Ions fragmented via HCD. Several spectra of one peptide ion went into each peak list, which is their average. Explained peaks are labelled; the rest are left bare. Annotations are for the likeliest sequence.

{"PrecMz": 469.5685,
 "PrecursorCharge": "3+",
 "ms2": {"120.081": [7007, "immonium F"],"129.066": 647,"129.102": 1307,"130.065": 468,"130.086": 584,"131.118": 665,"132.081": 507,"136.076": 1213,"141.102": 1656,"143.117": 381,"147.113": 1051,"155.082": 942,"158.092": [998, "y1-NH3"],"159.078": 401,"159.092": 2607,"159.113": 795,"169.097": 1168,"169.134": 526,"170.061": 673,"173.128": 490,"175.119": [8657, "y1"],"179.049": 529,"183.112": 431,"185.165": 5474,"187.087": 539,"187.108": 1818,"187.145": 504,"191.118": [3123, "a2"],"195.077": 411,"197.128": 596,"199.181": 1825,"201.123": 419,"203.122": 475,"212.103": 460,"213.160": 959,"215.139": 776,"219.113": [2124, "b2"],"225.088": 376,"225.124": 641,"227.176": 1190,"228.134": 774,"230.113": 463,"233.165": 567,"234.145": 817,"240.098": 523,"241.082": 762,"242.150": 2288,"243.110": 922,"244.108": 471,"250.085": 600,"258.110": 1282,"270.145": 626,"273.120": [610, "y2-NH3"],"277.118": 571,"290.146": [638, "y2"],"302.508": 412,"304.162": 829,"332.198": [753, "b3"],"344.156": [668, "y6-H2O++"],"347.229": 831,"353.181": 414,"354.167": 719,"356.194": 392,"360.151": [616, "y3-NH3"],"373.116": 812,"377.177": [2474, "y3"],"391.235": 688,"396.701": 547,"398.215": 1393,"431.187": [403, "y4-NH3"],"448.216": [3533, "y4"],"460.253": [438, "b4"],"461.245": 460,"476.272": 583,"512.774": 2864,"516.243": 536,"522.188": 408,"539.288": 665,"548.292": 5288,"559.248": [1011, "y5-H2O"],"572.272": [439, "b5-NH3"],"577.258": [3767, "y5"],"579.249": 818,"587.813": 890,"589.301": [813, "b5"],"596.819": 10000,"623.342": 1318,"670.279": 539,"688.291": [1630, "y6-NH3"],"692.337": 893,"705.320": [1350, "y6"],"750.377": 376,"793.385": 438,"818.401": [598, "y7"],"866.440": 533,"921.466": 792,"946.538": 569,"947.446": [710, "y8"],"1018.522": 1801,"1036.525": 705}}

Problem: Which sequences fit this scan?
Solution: AFLQELQEASDR, probability 99%

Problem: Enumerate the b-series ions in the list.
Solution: b2, b3, b4 and b5.

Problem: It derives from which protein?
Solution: L-asparaginase 1 (ansA, P0A962), residues 252 to 263.

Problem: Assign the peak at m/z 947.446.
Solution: The ion y8 gives the peak at m/z 947.446; it corresponds to the last 8 residues (ELQEASDR), charge 1+.